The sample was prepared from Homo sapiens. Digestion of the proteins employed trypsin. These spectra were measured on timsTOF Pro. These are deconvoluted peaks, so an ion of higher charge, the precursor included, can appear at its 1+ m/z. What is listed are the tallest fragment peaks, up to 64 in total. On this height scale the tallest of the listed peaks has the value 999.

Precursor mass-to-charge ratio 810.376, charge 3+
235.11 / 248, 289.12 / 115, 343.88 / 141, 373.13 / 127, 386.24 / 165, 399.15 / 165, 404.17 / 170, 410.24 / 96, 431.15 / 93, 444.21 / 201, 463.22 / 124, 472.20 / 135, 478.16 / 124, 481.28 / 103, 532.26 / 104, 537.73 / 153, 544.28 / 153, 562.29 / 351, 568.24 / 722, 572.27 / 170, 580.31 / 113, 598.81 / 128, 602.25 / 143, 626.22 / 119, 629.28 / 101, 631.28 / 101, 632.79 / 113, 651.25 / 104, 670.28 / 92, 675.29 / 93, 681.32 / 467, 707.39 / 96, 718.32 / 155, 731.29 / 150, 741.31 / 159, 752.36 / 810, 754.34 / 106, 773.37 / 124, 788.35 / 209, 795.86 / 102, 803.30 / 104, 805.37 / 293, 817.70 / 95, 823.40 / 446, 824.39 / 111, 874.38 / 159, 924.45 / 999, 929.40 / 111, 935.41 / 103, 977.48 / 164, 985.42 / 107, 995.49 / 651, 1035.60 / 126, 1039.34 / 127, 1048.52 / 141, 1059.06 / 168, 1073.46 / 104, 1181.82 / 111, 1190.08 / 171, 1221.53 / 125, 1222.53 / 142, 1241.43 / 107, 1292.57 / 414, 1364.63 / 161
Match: SFVEVNEEGTEAAAATAAIMMMR
How sure: 99%
Close rivals: none found
Mods: none
Theoretical neutral mass: 2428.1073 Da
Share of listed intensity explained: 53%
Bond coverage: 12 of 22
Observed mass: 2428.106 Da
Residues whose order the peaks leave open: S1-F2, V3-E4, N6-E7, E8-E11, M20-R23
Peak identities: 568.24: y4, 681.32: y5, 752.36: y6, 823.40: y7, 924.45: y8, 995.49: y9, 235.11: b2, 463.22: b4, 562.29: b5, 805.37: b7, 1221.53: b11, 1292.57: b12, 977.48: y9-H2O, 1048.52: y10-H2O, 544.28: b5-H2O, 788.35: b7-NH3, 472.20: int(EVNE), 1222.53: b11 M+1